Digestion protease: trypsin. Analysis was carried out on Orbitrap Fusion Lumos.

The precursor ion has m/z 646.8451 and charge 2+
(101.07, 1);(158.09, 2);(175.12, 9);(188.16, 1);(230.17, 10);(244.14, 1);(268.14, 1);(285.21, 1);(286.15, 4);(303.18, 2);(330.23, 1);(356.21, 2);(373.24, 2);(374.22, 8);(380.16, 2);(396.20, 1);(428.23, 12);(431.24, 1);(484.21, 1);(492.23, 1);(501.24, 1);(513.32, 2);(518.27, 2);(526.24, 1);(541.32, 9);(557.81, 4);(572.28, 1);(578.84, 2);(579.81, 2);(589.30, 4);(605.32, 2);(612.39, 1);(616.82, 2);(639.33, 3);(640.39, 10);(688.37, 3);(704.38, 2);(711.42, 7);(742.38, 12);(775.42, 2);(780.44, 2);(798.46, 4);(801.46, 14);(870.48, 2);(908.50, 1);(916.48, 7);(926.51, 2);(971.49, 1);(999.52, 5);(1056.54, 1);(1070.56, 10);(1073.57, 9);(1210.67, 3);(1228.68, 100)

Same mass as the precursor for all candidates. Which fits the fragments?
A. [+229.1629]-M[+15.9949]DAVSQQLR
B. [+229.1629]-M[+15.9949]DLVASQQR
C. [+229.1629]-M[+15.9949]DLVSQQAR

Answer: B

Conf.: confident
Annotation: 101.07: Q immonium, 158.09: y(1)-NH3, 175.12: y(1), 230.17: intact tag, 286.15: y(2)-NH3, 303.18: y(2), 428.23: b(2)-CH4SO, 431.24: y(3), 492.23: b(2), 501.24: y(4)-NH3, 518.27: y(4), 541.32: b(3)-CH4SO, 572.28: y(5)-NH3, 589.30: y(5), 605.32: b(3), 640.39: b(4)-CH4SO, 688.37: y(6), 704.38: b(4), 711.42: b(5)-CH4SO, 775.42: b(5), 798.46: b(6)-CH4SO, 801.46: y(7), 916.48: y(8), 926.51: b(7)-CH4SO